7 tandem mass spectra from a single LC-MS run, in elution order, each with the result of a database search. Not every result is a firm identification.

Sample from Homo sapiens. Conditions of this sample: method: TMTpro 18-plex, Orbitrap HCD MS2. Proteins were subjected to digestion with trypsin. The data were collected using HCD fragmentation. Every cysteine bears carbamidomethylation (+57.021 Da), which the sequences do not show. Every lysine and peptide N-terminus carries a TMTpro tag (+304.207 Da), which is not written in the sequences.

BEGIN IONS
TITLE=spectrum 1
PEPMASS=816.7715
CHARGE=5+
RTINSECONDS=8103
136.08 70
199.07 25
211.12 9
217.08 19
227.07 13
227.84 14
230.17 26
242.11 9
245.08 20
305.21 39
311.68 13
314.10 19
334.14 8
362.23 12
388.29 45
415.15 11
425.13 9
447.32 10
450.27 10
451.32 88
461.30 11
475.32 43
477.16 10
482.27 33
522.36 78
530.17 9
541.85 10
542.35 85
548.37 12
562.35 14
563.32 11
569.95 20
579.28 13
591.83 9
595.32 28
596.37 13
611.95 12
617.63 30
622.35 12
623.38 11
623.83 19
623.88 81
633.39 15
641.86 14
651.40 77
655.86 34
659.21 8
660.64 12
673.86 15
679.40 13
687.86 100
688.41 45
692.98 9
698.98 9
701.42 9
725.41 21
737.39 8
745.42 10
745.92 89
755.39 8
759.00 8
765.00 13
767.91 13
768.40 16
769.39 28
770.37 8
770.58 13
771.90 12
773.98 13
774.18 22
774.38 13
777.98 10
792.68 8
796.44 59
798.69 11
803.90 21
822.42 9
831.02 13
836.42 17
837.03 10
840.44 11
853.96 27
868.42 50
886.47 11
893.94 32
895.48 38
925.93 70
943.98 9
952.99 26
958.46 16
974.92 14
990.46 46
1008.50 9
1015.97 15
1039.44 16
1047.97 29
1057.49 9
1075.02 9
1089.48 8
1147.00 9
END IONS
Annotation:
m/z 136.08: imm Y
m/z 199.07: DT-18 internal
m/z 217.08: DT internal
m/z 227.07: ED-18 internal
m/z 245.08: ED internal
m/z 305.21: intact tag
m/z 362.23: b1
m/z 447.32: a2
m/z 451.32: y1
m/z 475.32: b2
m/z 482.27: b7^2
m/z 522.36: y2
m/z 542.35: y4^2
m/z 562.35: KE internal
m/z 595.32: b9^2
m/z 596.37: YK internal
m/z 622.35: b3
m/z 623.83: b10^2
m/z 623.88: y5^2
m/z 633.39: y3-18
m/z 651.40: y3
m/z 679.40: y6-18^2
m/z 687.86: b11^2
m/z 688.41: y6^2
m/z 725.41: EYK internal
m/z 745.92: y7^2
m/z 769.39: b12^2
m/z 796.44: y8^2
m/z 803.90: b13-98^2
m/z 840.44: DEYK internal
m/z 853.96: y9^2
m/z 868.42: b14-98^2
m/z 895.48: y10-98^2
m/z 925.93: b15-98^2
m/z 952.99: y11-98^2
m/z 974.92: b15^2
m/z 990.46: b16-98^2
m/z 1039.44: b16^2
m/z 1047.97: b17-98^2
m/z 1057.49: y12-18^2
m/z 1075.02: y13-98^2
Ranking:
* GLM(+15.99)AGGRPEGQYS(+79.97)EDEDT(+79.97)DTDEYKEAK, 90%
* GLM(+15.99)AGGRPEGQYS(+79.97)EDEDTDT(+79.97)DEYKEAK, 10%
These differ only in where the modification sits.
Matched intensity: 66%; Bond coverage: 19 of 26; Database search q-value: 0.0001; Stretches of unproven order: A4-R7, P8-E9, S13-D15, D17-T18

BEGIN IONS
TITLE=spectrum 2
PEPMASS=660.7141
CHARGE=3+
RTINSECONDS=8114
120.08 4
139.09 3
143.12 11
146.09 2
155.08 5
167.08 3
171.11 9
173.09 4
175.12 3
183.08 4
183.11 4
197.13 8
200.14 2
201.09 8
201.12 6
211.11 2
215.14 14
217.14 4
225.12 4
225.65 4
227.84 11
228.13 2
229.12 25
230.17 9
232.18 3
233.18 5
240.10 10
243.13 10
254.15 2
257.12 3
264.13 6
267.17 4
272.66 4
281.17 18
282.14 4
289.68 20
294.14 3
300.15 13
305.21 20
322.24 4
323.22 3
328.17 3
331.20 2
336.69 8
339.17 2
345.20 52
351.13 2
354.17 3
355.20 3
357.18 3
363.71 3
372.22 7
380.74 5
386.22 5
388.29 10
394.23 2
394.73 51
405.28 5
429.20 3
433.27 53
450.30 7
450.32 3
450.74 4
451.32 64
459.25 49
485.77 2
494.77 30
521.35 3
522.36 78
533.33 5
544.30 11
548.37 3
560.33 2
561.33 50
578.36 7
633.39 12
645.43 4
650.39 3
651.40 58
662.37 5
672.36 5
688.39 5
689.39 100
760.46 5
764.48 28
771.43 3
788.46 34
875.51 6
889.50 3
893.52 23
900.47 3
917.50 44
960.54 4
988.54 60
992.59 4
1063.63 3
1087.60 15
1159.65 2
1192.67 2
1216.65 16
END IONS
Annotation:
m/z 143.12: AV-28 internal
m/z 171.11: AV internal
m/z 173.09: EA-28 internal
m/z 183.08: EA-18 internal
m/z 200.14: QV-28 internal
m/z 201.09: EA internal
m/z 201.12: VE-28 internal
m/z 211.11: VE-18 internal
m/z 215.14: EL-28 internal
m/z 225.12: EL-18 internal
m/z 228.13: QV internal
m/z 229.12: VE internal
m/z 243.13: EL internal
m/z 257.12: QQ internal
m/z 282.14: VEA-18 internal
m/z 300.15: VEA internal
m/z 305.21: intact tag
m/z 339.17: QVE-18 internal
m/z 357.18: QVE internal
m/z 405.28: a1
m/z 429.20: EAVE internal
m/z 433.27: b1
m/z 451.32: y1
m/z 522.36: y2
m/z 533.33: a2
m/z 544.30: b2-17
m/z 561.33: b2
m/z 633.39: y3-18
m/z 651.40: y3
m/z 672.36: b3-17
m/z 689.39: b3
m/z 760.46: a4
m/z 764.48: y4
m/z 771.43: b4-17
m/z 788.46: b4
m/z 875.51: y5-18
m/z 889.50: a5
m/z 893.52: y5
m/z 900.47: b5-17
m/z 917.50: b5
m/z 960.54: a6
m/z 988.54: b6
m/z 992.59: y6
m/z 1063.63: y7
m/z 1087.60: b7
m/z 1192.67: y8
m/z 1216.65: b8
Ranking:
* QQQVEAVELEAK, 99%
Matched intensity: 67%; Bond coverage: 11 of 11; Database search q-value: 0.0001; Stretches of unproven order: none

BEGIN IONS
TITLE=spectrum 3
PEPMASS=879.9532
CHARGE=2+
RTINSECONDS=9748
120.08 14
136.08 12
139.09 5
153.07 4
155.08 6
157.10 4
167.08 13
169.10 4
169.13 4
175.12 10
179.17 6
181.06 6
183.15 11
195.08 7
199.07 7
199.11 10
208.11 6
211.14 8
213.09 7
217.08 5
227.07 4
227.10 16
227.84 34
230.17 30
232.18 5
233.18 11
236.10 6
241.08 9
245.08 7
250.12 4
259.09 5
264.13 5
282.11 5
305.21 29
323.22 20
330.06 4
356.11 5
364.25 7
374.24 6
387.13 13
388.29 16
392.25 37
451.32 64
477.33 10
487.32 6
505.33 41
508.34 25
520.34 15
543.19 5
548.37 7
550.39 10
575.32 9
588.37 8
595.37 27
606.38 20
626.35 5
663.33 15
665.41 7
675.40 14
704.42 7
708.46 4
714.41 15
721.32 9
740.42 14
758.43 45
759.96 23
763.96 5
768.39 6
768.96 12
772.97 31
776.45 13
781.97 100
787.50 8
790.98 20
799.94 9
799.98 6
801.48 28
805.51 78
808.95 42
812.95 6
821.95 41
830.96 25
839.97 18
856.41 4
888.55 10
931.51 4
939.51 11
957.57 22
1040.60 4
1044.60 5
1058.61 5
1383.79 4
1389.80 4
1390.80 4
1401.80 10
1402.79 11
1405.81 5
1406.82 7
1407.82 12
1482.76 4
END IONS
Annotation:
m/z 305.21: intact tag
m/z 364.25: a1
m/z 392.25: b1
m/z 451.32: y1
m/z 477.33: a2
m/z 487.32: b2-18
m/z 505.33: b2
m/z 508.34: y2
m/z 588.37: b3-18
m/z 595.37: y3
m/z 606.38: b3
m/z 675.40: b4-98
m/z 708.46: y4
m/z 787.50: y5-18
m/z 805.51: y5
m/z 830.96: parent-98^2
m/z 856.41: b5-98
m/z 888.55: y6-98
Ranking:
* SITS(+79.97)T(+79.97)PLSGK, 98%
Matched intensity: 30%; Bond coverage: 8 of 9; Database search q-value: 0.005; Stretches of unproven order: S4-T5

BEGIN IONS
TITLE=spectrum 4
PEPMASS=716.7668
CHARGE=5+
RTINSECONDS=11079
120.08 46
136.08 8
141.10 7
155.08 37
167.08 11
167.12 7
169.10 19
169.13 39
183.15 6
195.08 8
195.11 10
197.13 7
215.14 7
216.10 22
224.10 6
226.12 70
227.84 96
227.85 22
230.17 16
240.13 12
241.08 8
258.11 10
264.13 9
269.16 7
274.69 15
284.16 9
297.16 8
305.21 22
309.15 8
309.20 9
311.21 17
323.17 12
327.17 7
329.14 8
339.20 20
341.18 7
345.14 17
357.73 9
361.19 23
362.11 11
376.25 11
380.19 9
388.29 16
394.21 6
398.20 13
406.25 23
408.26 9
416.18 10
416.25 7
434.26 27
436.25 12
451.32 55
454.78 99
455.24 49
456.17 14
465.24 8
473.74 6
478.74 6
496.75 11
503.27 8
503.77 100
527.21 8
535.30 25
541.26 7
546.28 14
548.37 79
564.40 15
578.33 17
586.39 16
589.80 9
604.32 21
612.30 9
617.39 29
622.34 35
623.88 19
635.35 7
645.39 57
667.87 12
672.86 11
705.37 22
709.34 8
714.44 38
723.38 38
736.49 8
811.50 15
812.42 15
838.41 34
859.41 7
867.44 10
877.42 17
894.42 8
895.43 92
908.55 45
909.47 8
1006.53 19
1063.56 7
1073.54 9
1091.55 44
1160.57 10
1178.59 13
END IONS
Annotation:
m/z 120.08: imm F
m/z 141.10: PA-28 internal
m/z 155.08: GP internal
m/z 167.12: PP-28 internal
m/z 169.10: PA internal
m/z 169.13: PV-28 internal
m/z 195.11: PP internal
m/z 197.13: PV internal
m/z 216.10: TN internal
m/z 226.12: GPA internal
m/z 240.13: PAA internal
m/z 258.11: QE internal
m/z 274.69: y2^2
m/z 284.16: PVS internal
m/z 297.16: GPAA internal
m/z 305.21: intact tag
m/z 309.20: y3-98^2
m/z 327.17: TGPA internal
m/z 329.14: QEA internal
m/z 339.20: PGAL internal
m/z 341.18: GPVS internal
m/z 345.14: SQE internal
m/z 357.73: y4-98^2
m/z 362.11: PPS(+79.97) internal
m/z 394.21: PAAPG internal
m/z 398.20: y4-17^2
m/z 406.25: y5-98^2
m/z 416.18: SQEA internal
m/z 434.26: b1
m/z 436.25: PGALP internal
m/z 451.32: y1
m/z 454.78: y6-98^2
m/z 455.24: y5^2
m/z 465.24: PAAPGA internal
m/z 503.77: y6^2
m/z 535.30: b2
m/z 541.26: PVSQE internal
m/z 548.37: y2
m/z 604.32: b3-18
m/z 612.30: PVSQEA internal
m/z 617.39: y3-98
m/z 622.34: b3
m/z 623.88: y10-98^2
m/z 672.86: y10^2
m/z 705.37: b4-18
m/z 714.44: y4-98
m/z 723.38: b4
m/z 811.50: y5-98
m/z 812.42: y4
m/z 877.42: b6-17
m/z 908.55: y6-98
m/z 909.47: y5
m/z 1006.53: y6
m/z 1073.54: b8-17
m/z 1160.57: b9-17
Ranking:
* ETSTNGPVSQEAFSVTGPAAPGALPPPS(+79.97)PK, 90%
Matched intensity: 64%; Bond coverage: 10 of 29; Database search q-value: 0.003; Stretches of unproven order: N5-A20, P21-L24, P27-S28

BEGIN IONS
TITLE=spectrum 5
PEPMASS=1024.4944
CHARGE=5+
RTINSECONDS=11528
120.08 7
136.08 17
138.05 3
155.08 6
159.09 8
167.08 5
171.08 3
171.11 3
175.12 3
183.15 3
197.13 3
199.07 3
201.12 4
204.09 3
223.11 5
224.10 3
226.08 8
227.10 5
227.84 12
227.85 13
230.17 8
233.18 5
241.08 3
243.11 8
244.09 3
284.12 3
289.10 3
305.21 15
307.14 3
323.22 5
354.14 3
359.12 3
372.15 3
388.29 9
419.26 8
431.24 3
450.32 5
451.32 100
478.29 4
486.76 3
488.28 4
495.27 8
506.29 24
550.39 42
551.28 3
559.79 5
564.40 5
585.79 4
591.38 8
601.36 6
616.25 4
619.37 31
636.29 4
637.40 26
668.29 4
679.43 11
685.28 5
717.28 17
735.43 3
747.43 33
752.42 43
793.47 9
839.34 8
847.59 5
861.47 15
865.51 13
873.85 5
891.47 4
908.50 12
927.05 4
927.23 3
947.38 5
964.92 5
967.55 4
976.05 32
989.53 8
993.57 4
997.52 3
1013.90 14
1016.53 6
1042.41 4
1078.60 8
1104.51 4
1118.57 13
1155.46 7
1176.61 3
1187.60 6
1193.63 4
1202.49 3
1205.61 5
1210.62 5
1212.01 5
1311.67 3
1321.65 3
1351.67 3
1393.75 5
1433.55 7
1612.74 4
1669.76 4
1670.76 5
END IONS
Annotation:
m/z 136.08: imm Y
m/z 155.08: GP internal
m/z 171.11: GL internal
m/z 201.12: SI internal
m/z 226.08: NE-18 internal
m/z 243.11: QN internal
m/z 244.09: NE internal
m/z 305.21: intact tag
m/z 354.14: NQE-18 internal
m/z 359.12: DNE internal
m/z 372.15: NQE internal
m/z 419.26: b1
m/z 451.32: y1
m/z 478.29: a2
m/z 488.28: b2-18
m/z 506.29: b2
m/z 550.39: y2
m/z 591.38: a3
m/z 601.36: b3-18
m/z 619.37: b3
m/z 679.43: y3
m/z 735.43: TSNK internal
m/z 747.43: b4
m/z 793.47: y4
m/z 861.47: b5
m/z 891.47: y5-17
m/z 908.50: y5
m/z 989.53: b6
m/z 1016.53: y16-98^2
m/z 1078.60: y7
m/z 1118.57: b7
m/z 1176.61: y8-17
m/z 1187.60: b8-18
m/z 1193.63: y8
m/z 1205.61: b8
m/z 1393.75: y10
m/z 1612.74: b11
m/z 1669.76: b12
m/z 1670.76: b12 iso1
Ranking:
* NSIQNQESYEDGPCTITSNKNS(+79.97)DNNLLSLDGLDNEVK, 35%
* NSIQNQESYEDGPCTITS(+79.97)NKNSDNNLLSLDGLDNEVK, 30%
* NSIQNQESYEDGPCT(+79.97)ITSNKNSDNNLLSLDGLDNEVK, 15%
* NSIQNQESYEDGPCTIT(+79.97)SNKNSDNNLLSLDGLDNEVK, 15%
These differ only in where the modification sits.

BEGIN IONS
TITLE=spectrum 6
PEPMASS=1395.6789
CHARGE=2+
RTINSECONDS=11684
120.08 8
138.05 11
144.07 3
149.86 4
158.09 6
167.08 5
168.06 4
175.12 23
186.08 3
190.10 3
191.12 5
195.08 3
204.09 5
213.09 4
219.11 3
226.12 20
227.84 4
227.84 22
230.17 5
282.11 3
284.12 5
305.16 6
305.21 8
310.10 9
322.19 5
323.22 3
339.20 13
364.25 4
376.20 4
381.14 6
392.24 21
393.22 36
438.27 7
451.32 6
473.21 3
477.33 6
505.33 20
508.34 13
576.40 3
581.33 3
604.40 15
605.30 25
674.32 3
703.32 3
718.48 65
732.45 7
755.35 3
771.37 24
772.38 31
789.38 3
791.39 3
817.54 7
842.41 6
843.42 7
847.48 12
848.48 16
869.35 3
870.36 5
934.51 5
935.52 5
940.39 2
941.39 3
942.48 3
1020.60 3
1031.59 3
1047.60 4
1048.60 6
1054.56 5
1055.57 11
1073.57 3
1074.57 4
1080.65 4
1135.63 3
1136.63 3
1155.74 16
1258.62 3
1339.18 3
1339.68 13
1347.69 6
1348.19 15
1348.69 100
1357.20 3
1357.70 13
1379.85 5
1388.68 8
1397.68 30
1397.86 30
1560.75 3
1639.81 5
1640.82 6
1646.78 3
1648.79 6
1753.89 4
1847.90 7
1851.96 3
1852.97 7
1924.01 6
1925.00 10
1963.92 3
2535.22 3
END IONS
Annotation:
m/z 120.08: imm F
m/z 158.09: y1-17
m/z 175.12: y1
m/z 284.12: PDA internal
m/z 305.16: y2-17
m/z 305.21: intact tag
m/z 322.19: y2
m/z 364.25: a1
m/z 376.20: y3-17
m/z 392.24: b1
m/z 393.22: y3
m/z 477.33: a2
m/z 505.33: b2
m/z 576.40: a3
m/z 604.40: b3
m/z 605.30: y5
m/z 674.32: y6-98
m/z 732.45: b4
m/z 771.37: y7-98
m/z 842.41: y8-98
m/z 847.48: b5
m/z 869.35: y7
m/z 934.51: b6
m/z 935.52: b6 iso1
m/z 940.39: y8
m/z 941.39: y8 iso1
m/z 1047.60: b7
m/z 1054.56: y10-98
Ranking:
* SLVQDSLSTNSSDLVAPS(+79.97)PDAFR, 99%
Matched intensity: 29%; Bond coverage: 13 of 22; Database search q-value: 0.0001; Stretches of unproven order: S8-V15, P17-S18, P19-D20

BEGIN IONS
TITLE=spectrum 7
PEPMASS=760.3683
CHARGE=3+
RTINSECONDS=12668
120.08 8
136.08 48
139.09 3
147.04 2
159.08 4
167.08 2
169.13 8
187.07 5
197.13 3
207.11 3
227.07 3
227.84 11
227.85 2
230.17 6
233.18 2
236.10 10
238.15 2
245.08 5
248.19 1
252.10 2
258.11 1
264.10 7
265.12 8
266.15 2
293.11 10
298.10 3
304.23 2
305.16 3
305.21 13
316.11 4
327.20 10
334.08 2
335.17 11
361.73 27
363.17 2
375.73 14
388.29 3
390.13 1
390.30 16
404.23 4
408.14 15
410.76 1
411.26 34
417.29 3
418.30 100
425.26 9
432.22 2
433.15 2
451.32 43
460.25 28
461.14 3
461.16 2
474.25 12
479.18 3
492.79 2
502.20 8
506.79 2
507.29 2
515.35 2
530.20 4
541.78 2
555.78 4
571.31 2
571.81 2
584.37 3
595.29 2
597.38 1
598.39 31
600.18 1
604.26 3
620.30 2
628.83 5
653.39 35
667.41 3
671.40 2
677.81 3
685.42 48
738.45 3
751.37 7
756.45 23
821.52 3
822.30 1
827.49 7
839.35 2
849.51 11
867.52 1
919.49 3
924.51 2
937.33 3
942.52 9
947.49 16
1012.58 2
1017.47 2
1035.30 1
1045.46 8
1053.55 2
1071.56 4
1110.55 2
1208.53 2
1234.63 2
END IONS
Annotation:
m/z 120.08: imm F
m/z 136.08: imm Y
m/z 159.08: AS internal
m/z 169.13: PV-28 internal
m/z 187.07: DA internal
m/z 197.13: PV internal
m/z 227.07: ED-18 internal
m/z 245.08: ED internal
m/z 258.11: DAA internal
m/z 265.12: YE-28 internal
m/z 293.11: YE internal
m/z 298.10: EDA-18 internal
m/z 305.21: intact tag
m/z 316.11: EDA internal
m/z 390.13: YED-18 internal
m/z 390.30: a1
m/z 408.14: YED internal
m/z 418.30: b1
m/z 451.32: y1
m/z 479.18: YEDA internal
m/z 515.35: b2
m/z 584.37: b3-98
m/z 598.39: y2
m/z 604.26: PVYED internal
m/z 667.41: y3-18
m/z 685.42: y3
m/z 738.45: y4-18
m/z 751.37: b4-98
m/z 756.45: y4
m/z 827.49: y5
m/z 924.51: y6-18
m/z 942.52: y6
m/z 947.49: b6-98
m/z 1017.47: a6
m/z 1045.46: b6
m/z 1053.55: y7-18
m/z 1071.56: y7
m/z 1110.55: b7-98
m/z 1208.53: b7
m/z 1234.63: y8
Ranking:
* LPS(+79.97)S(+79.97)PVYEDAASFK, 99%
Matched intensity: 59%; Bond coverage: 10 of 13; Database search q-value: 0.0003; Stretches of unproven order: S3-V6